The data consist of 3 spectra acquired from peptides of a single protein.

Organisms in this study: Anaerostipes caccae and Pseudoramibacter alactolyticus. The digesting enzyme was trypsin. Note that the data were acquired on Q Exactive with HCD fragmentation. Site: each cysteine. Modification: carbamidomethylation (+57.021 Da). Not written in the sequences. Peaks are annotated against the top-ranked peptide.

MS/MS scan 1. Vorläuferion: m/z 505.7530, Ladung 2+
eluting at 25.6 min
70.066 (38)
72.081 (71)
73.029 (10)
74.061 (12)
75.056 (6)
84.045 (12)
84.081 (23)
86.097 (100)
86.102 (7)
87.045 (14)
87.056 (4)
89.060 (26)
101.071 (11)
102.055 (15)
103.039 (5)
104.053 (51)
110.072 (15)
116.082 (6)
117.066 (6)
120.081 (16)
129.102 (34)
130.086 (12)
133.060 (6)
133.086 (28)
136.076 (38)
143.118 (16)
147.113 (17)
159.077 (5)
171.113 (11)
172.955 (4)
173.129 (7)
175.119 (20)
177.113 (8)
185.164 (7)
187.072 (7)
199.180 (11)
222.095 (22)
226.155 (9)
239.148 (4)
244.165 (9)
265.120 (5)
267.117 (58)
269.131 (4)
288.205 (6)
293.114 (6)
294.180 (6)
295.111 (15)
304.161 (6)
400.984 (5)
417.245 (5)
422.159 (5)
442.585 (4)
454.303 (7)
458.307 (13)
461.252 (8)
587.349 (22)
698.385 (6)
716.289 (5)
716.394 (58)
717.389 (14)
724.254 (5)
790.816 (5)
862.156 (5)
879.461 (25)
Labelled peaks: 175.119: y1, 288.205: y2, 458.307: y4, 587.349: y5, 294.180: y5^2, 716.394: y6, 879.461: y7, 295.111: b2, 698.385: y6-H2O, 267.117: a2, 143.118: internal GL-CO, 159.077: internal EG-CO, 171.113: internal GL, 187.072: internal EG, 265.120: internal YE-CO, 293.114: internal YE, 422.159: internal YEE, 84.045: imm. E-H2O, 86.097: imm. L/I, 102.055: imm. E, 104.053: imm. M, 136.076: imm. Y
Peptide: MYEEGLLR
Assignment confidence: firm

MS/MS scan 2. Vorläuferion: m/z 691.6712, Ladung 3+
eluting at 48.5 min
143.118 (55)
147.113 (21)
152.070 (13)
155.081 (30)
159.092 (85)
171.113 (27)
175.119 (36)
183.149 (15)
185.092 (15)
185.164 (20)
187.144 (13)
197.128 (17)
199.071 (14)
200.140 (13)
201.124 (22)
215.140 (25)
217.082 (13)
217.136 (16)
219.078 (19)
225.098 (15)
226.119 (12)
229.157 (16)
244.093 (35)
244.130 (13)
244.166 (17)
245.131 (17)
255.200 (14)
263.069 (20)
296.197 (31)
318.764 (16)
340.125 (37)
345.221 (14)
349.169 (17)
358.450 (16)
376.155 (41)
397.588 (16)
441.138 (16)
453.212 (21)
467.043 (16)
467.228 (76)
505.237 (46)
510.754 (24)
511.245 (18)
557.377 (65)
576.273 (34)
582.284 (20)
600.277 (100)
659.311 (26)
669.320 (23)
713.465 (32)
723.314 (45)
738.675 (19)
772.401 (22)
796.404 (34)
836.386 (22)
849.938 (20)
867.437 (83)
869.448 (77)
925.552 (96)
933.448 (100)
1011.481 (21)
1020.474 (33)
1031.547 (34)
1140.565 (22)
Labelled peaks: 175.119: y1, 505.237: y5, 576.273: y6, 723.314: y7, 836.386: y8, 933.448: y9, 467.228: y9^2, 1020.474: y10, 225.098: b2, 340.125: b3, 453.212: b4, 600.277: b5, 349.169: b6^2, 796.404: b7, 867.437: b8, 1140.565: b10, 659.311: y7-CH4SO, 772.401: y8-CH4SO, 869.448: y9-CH4SO, 143.118: internal VA-CO, 171.113: internal VA, 185.092: internal SP, 197.128: internal PV, 199.071: internal ES-H2O, 217.082: internal ES, 217.136: internal FP-CO, 219.078: internal M(ox)A, 244.093: internal GGE, 245.131: internal FP, 159.092: imm. W
Peptide: SHDIFPVAWSPLM(ox)AGGESR
Assignment confidence: firm

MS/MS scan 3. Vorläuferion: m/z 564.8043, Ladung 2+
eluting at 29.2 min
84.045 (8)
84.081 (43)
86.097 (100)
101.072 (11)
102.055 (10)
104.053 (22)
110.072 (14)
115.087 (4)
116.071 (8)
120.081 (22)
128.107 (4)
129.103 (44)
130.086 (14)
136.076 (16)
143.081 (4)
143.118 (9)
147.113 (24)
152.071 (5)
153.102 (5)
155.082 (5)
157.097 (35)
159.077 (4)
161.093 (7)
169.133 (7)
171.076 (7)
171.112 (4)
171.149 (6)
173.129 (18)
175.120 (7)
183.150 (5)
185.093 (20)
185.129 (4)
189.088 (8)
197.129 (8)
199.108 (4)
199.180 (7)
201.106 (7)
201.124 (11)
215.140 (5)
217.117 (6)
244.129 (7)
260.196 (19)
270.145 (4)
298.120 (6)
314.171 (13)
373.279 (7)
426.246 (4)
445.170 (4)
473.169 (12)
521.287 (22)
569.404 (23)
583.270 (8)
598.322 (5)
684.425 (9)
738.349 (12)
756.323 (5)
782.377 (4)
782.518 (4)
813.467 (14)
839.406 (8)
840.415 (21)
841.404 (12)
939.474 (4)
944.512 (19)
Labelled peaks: 147.113: y1, 260.196: y2, 373.279: y3, 569.404: y5, 684.425: y6, 813.467: y7, 944.512: y8, 521.287: y9^2, 185.093: b2, 445.170: b4, 756.323: b7, 129.103: y1-H2O, 130.086: y1-NH3, 298.120: b3-H2O, 157.097: a2, 169.133: internal PV-CO, 197.129: internal PV, 473.169: internal PMED, 84.045: imm. E-H2O, 84.081: imm. K-NH3, 86.097: imm. L/I, 102.055: imm. E, 104.053: imm. M
Peptide: SPMEDPVILK
Assignment confidence: firm

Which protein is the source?
Oxidoreductase, aldo/keto reductase family protein (ANACAC_03167, B0MGT0, Anaerostipes caccae).

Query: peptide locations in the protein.
MYEEGLLR (124-131), SHDIFPVAWSPLMAGGESR (176-194), SPMEDPVILK (211-220).

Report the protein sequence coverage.
The protein has 314 residues and they cover 37 of them (12%).